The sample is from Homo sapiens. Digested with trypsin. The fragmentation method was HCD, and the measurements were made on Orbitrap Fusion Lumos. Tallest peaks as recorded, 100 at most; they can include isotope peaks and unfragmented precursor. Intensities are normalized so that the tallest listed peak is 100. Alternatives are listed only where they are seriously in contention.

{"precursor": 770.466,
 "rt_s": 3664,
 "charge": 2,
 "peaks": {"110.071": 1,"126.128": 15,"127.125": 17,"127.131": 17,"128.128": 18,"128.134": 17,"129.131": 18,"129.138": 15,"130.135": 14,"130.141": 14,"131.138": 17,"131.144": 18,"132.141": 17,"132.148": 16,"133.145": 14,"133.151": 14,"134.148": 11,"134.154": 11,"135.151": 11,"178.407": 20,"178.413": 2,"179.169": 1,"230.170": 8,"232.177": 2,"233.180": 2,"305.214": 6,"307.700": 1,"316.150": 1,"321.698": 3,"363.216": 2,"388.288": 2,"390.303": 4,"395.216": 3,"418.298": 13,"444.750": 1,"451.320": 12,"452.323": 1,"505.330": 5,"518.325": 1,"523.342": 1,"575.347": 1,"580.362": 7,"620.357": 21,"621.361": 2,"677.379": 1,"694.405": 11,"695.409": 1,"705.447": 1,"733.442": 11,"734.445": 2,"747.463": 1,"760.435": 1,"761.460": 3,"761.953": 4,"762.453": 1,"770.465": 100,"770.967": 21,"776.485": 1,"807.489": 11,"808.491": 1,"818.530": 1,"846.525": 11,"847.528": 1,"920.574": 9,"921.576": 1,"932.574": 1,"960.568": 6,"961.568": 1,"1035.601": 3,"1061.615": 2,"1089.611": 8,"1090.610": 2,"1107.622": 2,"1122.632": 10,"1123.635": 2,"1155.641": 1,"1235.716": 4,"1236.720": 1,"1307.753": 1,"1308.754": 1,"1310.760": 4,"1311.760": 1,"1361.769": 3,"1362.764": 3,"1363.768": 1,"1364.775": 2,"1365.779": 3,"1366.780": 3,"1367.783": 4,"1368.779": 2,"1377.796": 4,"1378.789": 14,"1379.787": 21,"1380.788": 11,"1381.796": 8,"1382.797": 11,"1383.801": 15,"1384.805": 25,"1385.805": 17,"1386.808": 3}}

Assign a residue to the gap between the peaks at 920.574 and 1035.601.
Observed difference: 115.027. Matching residue: aspartate (D). Residue mass: 115.027.

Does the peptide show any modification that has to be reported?
Yes. Mods: a TMTpro tag on the N-terminus and a TMTpro tag on K8.

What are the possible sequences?
[TMTpro]-LSDILNEK[TMTpro] [0.99]

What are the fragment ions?
451.320	y1
580.362	y2
694.405	y3
807.489	y4
920.574	y5
1035.601	y6
1122.632	y7
418.298	b1
505.330	b2
620.357	b3
733.442	b4
846.525	b5
960.568	b6
1089.611	b7
677.379	y3-17
390.303	a1
705.447	a4
818.530	a5
932.574	a6
1061.615	a7
761.460	precursor-18^2
761.953	precursor-17^2
770.465	precursor^2
316.150	internal-SDI
305.214	cleaved tag
126.128	reporter ion
127.125	reporter ion
127.131	reporter ion
128.128	reporter ion
128.134	reporter ion
129.131	reporter ion
129.138	reporter ion
130.135	reporter ion
130.141	reporter ion
131.138	reporter ion
131.144	reporter ion
132.141	reporter ion
132.148	reporter ion
133.145	reporter ion
133.151	reporter ion
134.148	reporter ion
134.154	reporter ion
135.151	reporter ion
452.323	y1 iso1
621.361	b3 iso1
695.409	y3 iso1
734.445	b4 iso1
762.453	precursor-17^2 iso1
770.967	precursor^2 iso1
808.491	y4 iso1
847.528	b5 iso1
921.576	y5 iso1
961.568	b6 iso1
1090.610	b7 iso1
1123.635	y7 iso1

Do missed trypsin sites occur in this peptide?
Zero missed sites.

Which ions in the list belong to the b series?
b1, b2, b3, b4, b5, b6 and b7.

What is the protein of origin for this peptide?
Fanconi anemia group I protein (FANCI, Q9NVI1), residues 781 to 788.